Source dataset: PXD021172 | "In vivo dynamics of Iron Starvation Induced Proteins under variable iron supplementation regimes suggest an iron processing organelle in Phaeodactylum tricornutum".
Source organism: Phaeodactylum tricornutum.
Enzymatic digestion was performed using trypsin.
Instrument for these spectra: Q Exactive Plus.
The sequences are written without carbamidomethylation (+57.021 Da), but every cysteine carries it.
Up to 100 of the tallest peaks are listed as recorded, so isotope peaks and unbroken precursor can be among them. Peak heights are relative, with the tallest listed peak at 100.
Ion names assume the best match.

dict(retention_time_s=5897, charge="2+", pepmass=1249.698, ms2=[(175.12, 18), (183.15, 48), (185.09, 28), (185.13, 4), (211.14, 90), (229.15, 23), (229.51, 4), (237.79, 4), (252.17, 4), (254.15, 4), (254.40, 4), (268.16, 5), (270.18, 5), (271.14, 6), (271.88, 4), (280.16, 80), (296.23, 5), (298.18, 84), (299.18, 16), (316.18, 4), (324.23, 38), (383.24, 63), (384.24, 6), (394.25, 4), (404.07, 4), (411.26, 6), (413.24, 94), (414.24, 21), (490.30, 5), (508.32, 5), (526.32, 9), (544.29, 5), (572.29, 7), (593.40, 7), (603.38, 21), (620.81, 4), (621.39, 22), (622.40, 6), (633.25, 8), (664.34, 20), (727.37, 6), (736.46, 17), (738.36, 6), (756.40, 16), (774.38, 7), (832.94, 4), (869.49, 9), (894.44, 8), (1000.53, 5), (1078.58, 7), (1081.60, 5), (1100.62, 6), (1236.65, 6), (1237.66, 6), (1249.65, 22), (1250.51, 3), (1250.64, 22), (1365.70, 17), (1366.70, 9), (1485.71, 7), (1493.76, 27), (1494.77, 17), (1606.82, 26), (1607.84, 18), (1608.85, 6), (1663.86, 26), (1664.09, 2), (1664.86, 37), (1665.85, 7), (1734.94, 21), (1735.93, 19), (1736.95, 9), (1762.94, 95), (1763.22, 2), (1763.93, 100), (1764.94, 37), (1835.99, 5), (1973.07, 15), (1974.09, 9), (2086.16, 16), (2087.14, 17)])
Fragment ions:
  229.15 y2 +LP
  316.18 y3 +S
  413.24 y4 +P
  526.32 y5 +I
  736.46 y7 +PI
  271.14 b3 +AAQ
  572.29 b6 +MGI
  756.40 b8 +LA
  869.49 b9 +L
  1000.53 b10 +M
  1236.65 b12 +VH
  1365.70 b13 +E
  1493.76 b14 +Q
  1663.86 b16 +LG
  1762.94 b17 +V
  1973.07 b19 +PI
  2086.16 b20 +I
  211.14 y2-H2O
  298.18 y3-H2O
  508.32 y5-H2O
  621.39 y6-H2O
  1081.60 b11-H2O
  544.29 a6
  1734.94 a17
  185.09 internal-PS
  185.13 internal-LA
  254.15 internal-GVP
  324.23 internal-PII
  411.26 internal-IIPS
  299.18 y3-H2O iso1
  414.24 y4 iso1
  622.40 y6-H2O iso1
  1237.66 b12 iso1
  1366.70 b13 iso1
  1494.77 b14 iso1
  1664.86 b16 iso1
  1735.93 a17 iso1
  1763.93 b17 iso1
  1764.94 b17 iso2
First choice: AAQMGILALMVHEQLGVPIIPSLP
Estimated confidence: near certain
Mods: none | Molecular formula: C114H192N28O30S2 | Calculated monoisotopic mass: 2497.3801 Da | Intensity explained: 65% | Bond coverage: 14 of 23 | Protein: Uncharacterized protein (PTTT1_LOCUS15334, A0A8J9T9Z0) | Species: Phaeodactylum tricornutum | Order not shown by the fragments: A1-Q3, M4-I6, L7-A8, V11-H12, L15-G16, P18-I19, L23-P24